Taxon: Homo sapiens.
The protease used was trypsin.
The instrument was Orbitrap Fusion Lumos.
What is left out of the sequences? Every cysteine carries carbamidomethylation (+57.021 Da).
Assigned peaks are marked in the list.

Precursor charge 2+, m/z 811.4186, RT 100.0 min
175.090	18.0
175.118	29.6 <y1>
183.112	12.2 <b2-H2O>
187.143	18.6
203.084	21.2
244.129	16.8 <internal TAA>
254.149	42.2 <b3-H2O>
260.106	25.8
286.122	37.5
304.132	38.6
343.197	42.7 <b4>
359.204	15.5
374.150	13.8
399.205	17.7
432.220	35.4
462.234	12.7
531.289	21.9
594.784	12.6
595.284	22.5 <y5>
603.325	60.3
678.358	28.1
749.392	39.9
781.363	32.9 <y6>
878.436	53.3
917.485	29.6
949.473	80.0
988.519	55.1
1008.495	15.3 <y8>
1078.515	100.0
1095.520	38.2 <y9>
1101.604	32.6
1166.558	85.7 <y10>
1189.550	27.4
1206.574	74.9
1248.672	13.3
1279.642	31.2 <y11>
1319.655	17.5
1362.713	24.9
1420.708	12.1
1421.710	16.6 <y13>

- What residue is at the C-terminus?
  Arginine (R)

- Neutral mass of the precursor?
  1620.823 Da, where the mass equals 2 times (m/z − 1.00728).

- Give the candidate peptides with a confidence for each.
  - VTAAIASNIWAAYDR: 0.99
Likely also present: AMTLQEAEAFVGAER/2 at m/z 811.89, with b2 203.084, b3 304.132, y4 432.220, y5 531.289, y6 678.358, y7 749.392, y8 878.436, y9 949.473, y10 1078.515, y11 1206.574, y12 1319.655, y13 1420.708